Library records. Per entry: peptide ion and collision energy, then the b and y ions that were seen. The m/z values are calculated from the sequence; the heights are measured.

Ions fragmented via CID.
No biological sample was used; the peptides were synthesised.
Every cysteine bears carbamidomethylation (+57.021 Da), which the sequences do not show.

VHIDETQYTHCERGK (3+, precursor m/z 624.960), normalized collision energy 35
175.613/1 (b3^2)
204.134/1 (y2)
233.126/1 (b4^2)
237.135/14 (b2)
245.143/1 (y4^2)
325.158/1 (y5^2)
348.172/1 (b6^2)
350.219/5 (b3)
360.235/1 (y3)
393.687/2 (y6^2)
412.201/1 (b7^2)
444.211/1 (y7^2)
465.246/1 (b4)
489.278/1 (y4)
525.743/1 (y8^2)
544.256/1 (b9^2)
589.772/2 (y9^2)
594.288/3 (b5)
612.786/7 (b10^2)
640.296/4 (y10^2)
649.309/3 (y5)
692.801/1 (b11^2)
695.336/2 (b6)
704.817/8 (y11^2)
757.322/1 (b12^2)
762.331/28 (y12^2)
786.368/3 (y6)
818.873/100 (y13^2)
823.394/2 (b7)
835.373/1 (b13^2)
887.402/3 (y14^2)
887.415/3 (y7)
986.458/1 (b8)
1050.479/1 (y8)
1087.505/1 (b9)
1178.537/1 (y9)
1224.564/1 (b10)
1279.585/1 (y10)

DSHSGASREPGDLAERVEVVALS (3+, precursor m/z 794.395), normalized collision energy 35
290.171/1 (y3)
321.628/1 (b7^2)
340.125/1 (b3)
389.239/1 (y4)
399.678/1 (b8^2)
427.157/1 (b4)
464.199/1 (b9^2)
484.179/1 (b5)
488.308/1 (y5)
501.285/1 (y9^2)
536.803/1 (y10^2)
541.237/1 (b11^2)
555.216/1 (b6)
593.346/1 (y11^2)
598.750/2 (b12^2)
617.350/1 (y6)
642.248/1 (b7)
650.859/1 (y12^2)
655.292/3 (b13^2)
679.370/1 (y13^2)
690.811/2 (b14^2)
727.896/5 (y14^2)
755.332/2 (b15^2)
798.349/1 (b8)
833.382/1 (b16^2)
870.468/1 (y16^2)
872.520/1 (y8)
882.917/2 (b17^2)
913.984/2 (y17^2)
927.391/1 (b9)
947.438/8 (b18^2)
949.503/1 (y18^2)
978.013/3 (y19^2)
996.972/21 (b19^2)
1001.563/1 (y9)
1021.529/4 (y20^2)
1024.444/2 (b10)
1046.506/37 (b20^2)
1072.600/2 (y10)
1082.025/100 (b21^2)
1133.575/1 (y22^2)
1138.567/4 (b22^2)
1185.684/1 (y11)
1196.493/1 (b12)
1300.711/1 (y12)
1309.577/1 (b13)
1357.732/1 (y13)
1380.614/1 (b14)
1454.785/1 (y14)
1509.656/1 (b15)
1665.758/1 (b16)

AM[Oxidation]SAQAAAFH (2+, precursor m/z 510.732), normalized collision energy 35
156.077/4 (y1)
219.080/19 (b2)
303.145/9 (y2)
306.112/9 (b3)
322.661/1 (y6^2)
358.180/1 (y7^2)
374.182/27 (y3)
377.149/8 (b4)
401.696/1 (y8^2)
445.219/19 (y4)
475.213/8 (y9^2)
505.208/3 (b5)
516.257/7 (y5)
576.245/7 (b6)
644.315/26 (y6)
647.282/14 (b7)
715.352/17 (y7)
718.319/7 (b8)
802.384/100 (y8)
865.387/7 (b9)

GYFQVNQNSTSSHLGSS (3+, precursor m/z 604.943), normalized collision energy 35
193.082/9 (y2)
221.092/9 (b2)
250.103/1 (y3)
294.143/1 (y6^2)
337.659/1 (y7^2)
363.187/1 (y4)
368.160/14 (b3)
388.183/2 (y8^2)
431.699/3 (y9^2)
488.720/4 (y10^2)
496.219/14 (b4)
500.246/4 (y5)
552.749/12 (y11^2)
587.278/100 (y6)
595.287/68 (b5)
659.305/28 (y13^2)
674.310/7 (y7)
709.330/3 (b6)
723.334/24 (y14^2)
725.821/1 (b13^2)
775.358/6 (y8)
782.363/4 (b14^2)
796.869/50 (y15^2)
810.874/1 (b15^2)
837.389/2 (b7)
862.390/2 (y9)
878.400/1 (y16^2)
951.432/2 (b8)
976.433/2 (y10)
1038.464/1 (b9)
1104.492/1 (y11)
1139.512/1 (b10)
1218.535/1 (y12)